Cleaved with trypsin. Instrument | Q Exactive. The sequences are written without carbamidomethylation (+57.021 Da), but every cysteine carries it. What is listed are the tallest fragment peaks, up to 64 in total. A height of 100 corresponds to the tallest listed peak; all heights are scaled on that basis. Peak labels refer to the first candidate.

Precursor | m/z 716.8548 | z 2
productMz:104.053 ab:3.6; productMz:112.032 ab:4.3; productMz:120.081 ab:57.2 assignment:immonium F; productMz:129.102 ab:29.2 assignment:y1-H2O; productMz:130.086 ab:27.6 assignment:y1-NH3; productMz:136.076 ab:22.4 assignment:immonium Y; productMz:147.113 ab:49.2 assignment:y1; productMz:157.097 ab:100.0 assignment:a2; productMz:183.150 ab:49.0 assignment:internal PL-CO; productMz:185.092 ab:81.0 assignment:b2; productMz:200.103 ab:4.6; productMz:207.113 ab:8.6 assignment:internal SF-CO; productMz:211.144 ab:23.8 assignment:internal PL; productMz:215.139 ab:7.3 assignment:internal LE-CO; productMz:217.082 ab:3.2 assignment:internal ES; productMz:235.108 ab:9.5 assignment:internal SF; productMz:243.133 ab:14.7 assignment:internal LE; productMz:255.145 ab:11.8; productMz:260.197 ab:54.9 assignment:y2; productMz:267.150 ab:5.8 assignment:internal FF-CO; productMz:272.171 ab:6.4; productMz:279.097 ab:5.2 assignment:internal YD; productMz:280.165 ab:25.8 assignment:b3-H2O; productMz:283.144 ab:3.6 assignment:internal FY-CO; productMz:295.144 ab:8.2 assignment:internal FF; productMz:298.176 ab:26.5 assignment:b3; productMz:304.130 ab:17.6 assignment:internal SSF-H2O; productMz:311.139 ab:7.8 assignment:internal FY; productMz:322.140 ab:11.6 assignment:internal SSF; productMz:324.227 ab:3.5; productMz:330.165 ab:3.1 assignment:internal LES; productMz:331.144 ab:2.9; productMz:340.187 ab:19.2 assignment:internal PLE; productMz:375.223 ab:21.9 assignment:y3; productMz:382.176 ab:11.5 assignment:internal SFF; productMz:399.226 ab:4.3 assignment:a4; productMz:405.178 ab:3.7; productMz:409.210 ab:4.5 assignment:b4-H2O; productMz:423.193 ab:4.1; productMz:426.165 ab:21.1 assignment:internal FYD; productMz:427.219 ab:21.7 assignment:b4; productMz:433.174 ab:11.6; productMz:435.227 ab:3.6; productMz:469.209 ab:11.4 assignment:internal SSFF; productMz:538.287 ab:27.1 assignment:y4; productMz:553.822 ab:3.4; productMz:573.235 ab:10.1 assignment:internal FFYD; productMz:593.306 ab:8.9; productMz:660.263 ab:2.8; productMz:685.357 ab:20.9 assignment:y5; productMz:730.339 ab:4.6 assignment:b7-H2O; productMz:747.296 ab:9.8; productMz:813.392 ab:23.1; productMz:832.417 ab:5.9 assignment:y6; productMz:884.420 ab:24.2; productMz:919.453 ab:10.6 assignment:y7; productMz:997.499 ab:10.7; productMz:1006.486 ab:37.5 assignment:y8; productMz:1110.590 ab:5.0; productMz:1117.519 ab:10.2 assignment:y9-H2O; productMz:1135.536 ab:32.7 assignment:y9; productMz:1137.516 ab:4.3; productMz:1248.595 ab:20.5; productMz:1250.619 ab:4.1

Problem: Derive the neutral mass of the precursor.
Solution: 1431.695 Da, which is the difference m/z − 1.00728 multiplied by 2.

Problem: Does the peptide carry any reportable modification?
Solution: Modifications to report: none.

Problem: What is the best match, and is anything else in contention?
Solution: SPLESSFFYDIK
Match confidence: 99%
Not ruled out: none close
Likely co-fragmented peptide: QAMQEKPLILLAGYSAYPR (3+, m/z 717.06): 200.103 b2 | 272.171 y2 | 331.144 b3 | 593.306 y5 | 813.392 b7 | 884.420 y8 | 1110.590 y10